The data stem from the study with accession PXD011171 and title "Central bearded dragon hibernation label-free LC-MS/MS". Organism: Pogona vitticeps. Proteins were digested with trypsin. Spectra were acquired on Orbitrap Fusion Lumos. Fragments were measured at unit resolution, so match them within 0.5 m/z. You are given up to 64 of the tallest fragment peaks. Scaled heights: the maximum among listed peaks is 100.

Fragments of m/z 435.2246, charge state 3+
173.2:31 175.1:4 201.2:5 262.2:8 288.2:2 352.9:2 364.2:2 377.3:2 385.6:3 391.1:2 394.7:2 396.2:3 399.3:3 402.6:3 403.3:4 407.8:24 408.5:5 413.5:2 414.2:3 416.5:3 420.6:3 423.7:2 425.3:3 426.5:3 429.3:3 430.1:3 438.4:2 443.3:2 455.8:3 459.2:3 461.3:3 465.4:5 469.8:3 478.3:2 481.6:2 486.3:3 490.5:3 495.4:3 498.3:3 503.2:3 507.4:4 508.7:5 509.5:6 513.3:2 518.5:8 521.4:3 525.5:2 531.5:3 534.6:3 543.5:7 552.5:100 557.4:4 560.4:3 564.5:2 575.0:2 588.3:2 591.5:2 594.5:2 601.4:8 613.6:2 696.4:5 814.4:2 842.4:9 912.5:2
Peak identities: y1 = 175.1, y2 = 262.2, y5 = 601.4, y7 = 814.4, y7²⁺ = 407.8, y10²⁺ = 552.5, b2 = 201.2, b3 = 288.2, a2 = 173.2
Proposed sequence: SISSDGRPLESR [0.99]
Modified residues: none | Calculated monoisotopic mass: 1302.6528 Da | Precursor mass error: -0.6 ppm | Explained intensity: 51% | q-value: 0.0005 | Organism: Pogona vitticeps | Order not shown by the fragments: S1-I2, S4-D5, G6-R7, P8-E10